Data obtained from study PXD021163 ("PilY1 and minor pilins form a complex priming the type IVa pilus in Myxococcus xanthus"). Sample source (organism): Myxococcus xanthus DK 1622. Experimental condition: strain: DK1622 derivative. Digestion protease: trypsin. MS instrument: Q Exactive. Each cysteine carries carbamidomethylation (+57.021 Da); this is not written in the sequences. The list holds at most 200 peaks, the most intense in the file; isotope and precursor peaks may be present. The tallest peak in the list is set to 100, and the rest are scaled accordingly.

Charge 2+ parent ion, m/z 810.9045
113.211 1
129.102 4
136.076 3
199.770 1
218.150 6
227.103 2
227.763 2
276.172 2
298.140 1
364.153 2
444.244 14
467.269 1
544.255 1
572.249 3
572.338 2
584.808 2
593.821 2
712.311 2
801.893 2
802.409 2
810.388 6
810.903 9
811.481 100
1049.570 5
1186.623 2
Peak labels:
  129.102 y1-H2O
  136.076 immonium Y
  218.150 y2
  227.103 int. PE
  276.172 int. FK
  298.140 int. PEA
  364.153 b3
  444.244 y4
  544.255 a5
  572.249 b5
  572.338 y5
  584.808 y11-H2O++
  593.821 y11++
  712.311 b7-H2O
  801.893 p-H2O++
  802.409 p-NH3++
  810.903 p++
  1049.570 y10
  1186.623 y11
Likeliest peptide: EAYAHSATAFKPEAK, fairly confident
Formula: C73H109N19O23
Calculated mass: 1619.7944 Da
Share of listed intensity explained: 36%
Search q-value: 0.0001
Source protein: Conserved domain protein (MXAN_7029, Q1CWT1)
Measured neutral mass: 1619.794 Da
Order not fixed by the main ion series: E1-Y3, S6-F10, P12-E13, A14-K15